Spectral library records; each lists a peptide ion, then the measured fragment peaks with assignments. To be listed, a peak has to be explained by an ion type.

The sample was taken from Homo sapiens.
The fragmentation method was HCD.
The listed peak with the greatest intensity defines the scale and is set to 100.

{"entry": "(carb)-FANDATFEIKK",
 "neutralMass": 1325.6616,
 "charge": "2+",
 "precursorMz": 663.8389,
 "productMz": [120.08,129.10,130.09,147.11,163.09,191.08,230.08,234.12,242.19,249.12,262.12,275.21,277.12,301.11,378.17,388.29,390.20,449.20,517.34,765.45,836.49,951.52,1048.53,1065.56,1119.56,1136.60],
 "abundance": [55,100,18,31,64,46,7,7,9,8,7,20,9,14,9,10,6,9,10,19,21,20,6,22,7,22],
 "assignment": ["F immonium","y1-H2O","y1-NH3","y1","a1","b1","internal ND","a2","internal IK","internal TF","b2","y2","internal FE","internal AND","internal TFE","y3","internal FEI","internal ATFE","y4","y6","y7","y8","y9-NH3","y9","y10-NH3","y10"]}
Posterior probability: 99%

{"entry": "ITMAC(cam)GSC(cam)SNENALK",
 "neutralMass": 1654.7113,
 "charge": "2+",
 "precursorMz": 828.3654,
 "productMz": [104.05,129.10,130.09,133.04,147.11,187.14,197.13,205.10,215.14,233.10,260.20,299.17,304.13,328.17,417.22,445.28,620.26,775.40,935.42,1022.47,1079.48,1222.46,1239.52,1310.56,1441.58,1442.59],
 "abundance": [63,17,12,11,40,37,50,9,59,18,18,13,14,72,10,27,12,9,18,12,100,10,65,63,14,15],
 "assignment": ["M immonium","y1-H2O","y1-NH3","C(cam) immonium","y1","a2","b2-H2O","internal TM-CO","b2","internal TM","y2","internal NAL","internal TMA","b3-H2O","b4","y4","y11(2+)","y7","y8","y9","y10","y11-NH3","y11","y12","y13","y13 iso1"]}
Posterior probability: 99%

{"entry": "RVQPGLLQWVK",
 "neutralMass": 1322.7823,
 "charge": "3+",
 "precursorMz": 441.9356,
 "productMz": [101.07,112.09,129.10,130.09,147.11,155.08,159.09,192.62,228.18,241.15,242.15,246.18,256.18,258.16,268.17,269.66,286.16,287.15,315.15,337.21,355.23,356.24,367.21,384.24,414.22,428.23,432.26,470.79,510.32,521.29,538.31,542.31,543.30,560.32,623.40,634.37,651.39,673.40,786.49,843.51,892.54,940.56],
 "abundance": [14,7,14,14,25,8,15,10,4,9,23,11,20,8,4,12,4,5,7,4,5,15,3,100,4,12,22,10,8,11,73,10,18,24,18,5,32,39,14,11,4,6],
 "assignment": ["Q immonium","R-NH3 immonium","y1-H2O","y1-NH3","y1","internal PG","W immonium","b3(2+)","a2","b4(2+)","internal LQ","y2","b2","internal WV-CO","internal PGL","b5(2+)","internal WV","internal QW-CO","internal QW","y5(2+)","internal LLQ","a3","b3-NH3","b3","internal QWV","internal LQW","y3","y8(2+)","a5","b5-NH3","b5","y4-H2O","y4-NH3","y4","a6","b6-NH3","b6","y5","y6","y7","b8","y8"]}
Posterior probability: 99%